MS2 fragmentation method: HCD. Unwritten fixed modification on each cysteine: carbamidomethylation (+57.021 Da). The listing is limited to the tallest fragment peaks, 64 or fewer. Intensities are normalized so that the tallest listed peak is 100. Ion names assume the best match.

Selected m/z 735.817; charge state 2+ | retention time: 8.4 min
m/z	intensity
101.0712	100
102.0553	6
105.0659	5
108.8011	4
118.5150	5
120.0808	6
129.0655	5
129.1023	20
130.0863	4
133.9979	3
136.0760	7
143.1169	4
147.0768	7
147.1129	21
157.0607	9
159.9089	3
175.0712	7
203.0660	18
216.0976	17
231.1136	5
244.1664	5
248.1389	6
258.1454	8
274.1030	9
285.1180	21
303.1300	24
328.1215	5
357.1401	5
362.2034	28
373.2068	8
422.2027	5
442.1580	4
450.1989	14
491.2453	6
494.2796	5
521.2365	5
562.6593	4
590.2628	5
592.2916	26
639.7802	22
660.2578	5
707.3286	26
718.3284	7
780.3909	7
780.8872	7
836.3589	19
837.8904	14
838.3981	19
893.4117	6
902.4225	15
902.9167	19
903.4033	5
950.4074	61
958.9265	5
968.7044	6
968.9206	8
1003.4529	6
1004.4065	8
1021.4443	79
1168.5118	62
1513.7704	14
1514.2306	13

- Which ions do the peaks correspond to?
  101.0712 immonium Q; 1021.4443 y9; 1168.5118 y10; 950.4074 y8; 362.2034 y3; 592.2916 y5; 303.1300 b3; 639.7802 y11-H2O^2; 285.1180 b3-H2O; 147.1129 y1; 129.1023 y1-H2O; 836.3589 y7; 216.0976 internal-SQ; 450.1989 b4; 157.0607 b2-H2O; 258.1454 y2-NH3; 147.0768 a2; 175.0712 b2; 120.0808 immonium F; 491.2453 y4; 102.0553 immonium E; 521.2365 b5; 422.2027 a4; 130.0863 y1-NH3

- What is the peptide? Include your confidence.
  - SSQFANEDTESQK [strong]

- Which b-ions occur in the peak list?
  b2, b3, b4 and b5.

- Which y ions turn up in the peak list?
  y1, y3, y4, y5, y7, y8, y9 and y10.